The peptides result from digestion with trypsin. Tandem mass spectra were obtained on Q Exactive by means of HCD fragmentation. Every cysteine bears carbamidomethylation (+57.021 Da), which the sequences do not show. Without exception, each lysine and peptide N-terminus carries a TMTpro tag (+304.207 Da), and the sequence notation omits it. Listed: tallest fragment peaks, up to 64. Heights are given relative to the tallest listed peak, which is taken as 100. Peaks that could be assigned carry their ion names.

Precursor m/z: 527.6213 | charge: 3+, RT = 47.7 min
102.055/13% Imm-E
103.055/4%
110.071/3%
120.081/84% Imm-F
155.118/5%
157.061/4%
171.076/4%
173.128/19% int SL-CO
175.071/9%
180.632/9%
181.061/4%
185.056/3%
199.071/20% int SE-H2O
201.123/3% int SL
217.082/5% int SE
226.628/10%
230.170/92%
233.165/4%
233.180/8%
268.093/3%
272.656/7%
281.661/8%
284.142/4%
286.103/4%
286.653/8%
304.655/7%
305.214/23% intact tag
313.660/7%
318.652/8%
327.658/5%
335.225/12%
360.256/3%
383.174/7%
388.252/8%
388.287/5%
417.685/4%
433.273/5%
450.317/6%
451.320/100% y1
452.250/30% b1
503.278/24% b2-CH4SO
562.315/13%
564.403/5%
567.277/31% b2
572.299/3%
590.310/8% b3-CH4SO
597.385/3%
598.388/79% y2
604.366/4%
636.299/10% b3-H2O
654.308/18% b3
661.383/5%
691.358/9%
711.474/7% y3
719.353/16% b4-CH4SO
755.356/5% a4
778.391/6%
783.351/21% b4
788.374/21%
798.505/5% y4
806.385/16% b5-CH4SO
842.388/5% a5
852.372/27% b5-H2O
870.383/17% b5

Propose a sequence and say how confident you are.
M(+15.99)DSESLFK (confidence 99%)

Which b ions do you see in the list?
b1, b2, b3, b4 and b5.

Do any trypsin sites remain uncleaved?
No.

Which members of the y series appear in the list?
y1, y2, y3 and y4.